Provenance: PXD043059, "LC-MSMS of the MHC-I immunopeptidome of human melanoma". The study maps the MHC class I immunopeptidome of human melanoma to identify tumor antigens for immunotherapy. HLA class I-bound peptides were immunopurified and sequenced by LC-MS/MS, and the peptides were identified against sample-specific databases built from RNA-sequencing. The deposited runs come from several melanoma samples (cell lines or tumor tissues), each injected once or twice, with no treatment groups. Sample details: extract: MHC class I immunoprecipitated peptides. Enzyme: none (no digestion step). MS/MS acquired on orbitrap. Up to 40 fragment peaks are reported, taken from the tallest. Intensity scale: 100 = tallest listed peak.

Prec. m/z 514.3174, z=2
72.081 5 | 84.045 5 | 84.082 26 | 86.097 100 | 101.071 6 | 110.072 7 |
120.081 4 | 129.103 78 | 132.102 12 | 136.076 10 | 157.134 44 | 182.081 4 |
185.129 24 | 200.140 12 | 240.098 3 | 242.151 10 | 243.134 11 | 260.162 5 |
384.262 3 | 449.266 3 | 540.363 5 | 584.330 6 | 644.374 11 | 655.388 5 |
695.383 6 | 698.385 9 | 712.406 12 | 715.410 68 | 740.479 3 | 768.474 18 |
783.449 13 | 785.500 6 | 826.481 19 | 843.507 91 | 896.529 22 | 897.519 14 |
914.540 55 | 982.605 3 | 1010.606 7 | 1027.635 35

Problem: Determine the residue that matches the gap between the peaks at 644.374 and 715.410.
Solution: Observed difference: 71.036. Matching residue: alanine (A). Residue mass: 71.037.

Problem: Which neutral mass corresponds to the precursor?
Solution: Subtract 1.00728 from the m/z and multiply the result by 2: 1026.620 Da.

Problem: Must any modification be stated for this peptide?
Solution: No, none to report.

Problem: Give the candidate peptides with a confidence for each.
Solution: LAKARVEQL
Estimated probability: 99%

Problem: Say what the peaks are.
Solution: 72.081 -> Imm-V; 84.045 -> Imm-E-H2O; 84.082 -> Imm-K-NH3; 86.097 -> Imm-L/I; 101.071 -> Imm-Q; 132.102 -> y1; 157.134 -> a2; 185.129 -> b2; 200.140 -> int. AK; 242.151 -> y2-H2O; 243.134 -> y2-NH3; 260.162 -> y2; 384.262 -> b4; 449.266 -> y8-NH3++; 540.363 -> b5; 644.374 -> y5; 698.385 -> y6-NH3; 715.410 -> y6; 740.479 -> a7; 768.474 -> b7; 826.481 -> y7-NH3; 843.507 -> y7; 896.529 -> b8; 897.519 -> y8-NH3; 914.540 -> y8; 1027.635 -> precursor

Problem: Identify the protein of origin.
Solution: Transmembrane protein 161A (TMEM161A, Q9NX61), residues 340 to 348.

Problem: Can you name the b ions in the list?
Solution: b2, b4, b5, b7 and b8.

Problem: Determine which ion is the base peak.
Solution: The ion Imm-L/I accounts for m/z 86.097: the immonium ion of leucine or isoleucine.

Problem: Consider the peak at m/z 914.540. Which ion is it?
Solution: m/z 914.540 is due to y8, that is, the last 8 residues (AKARVEQL), charge 1+.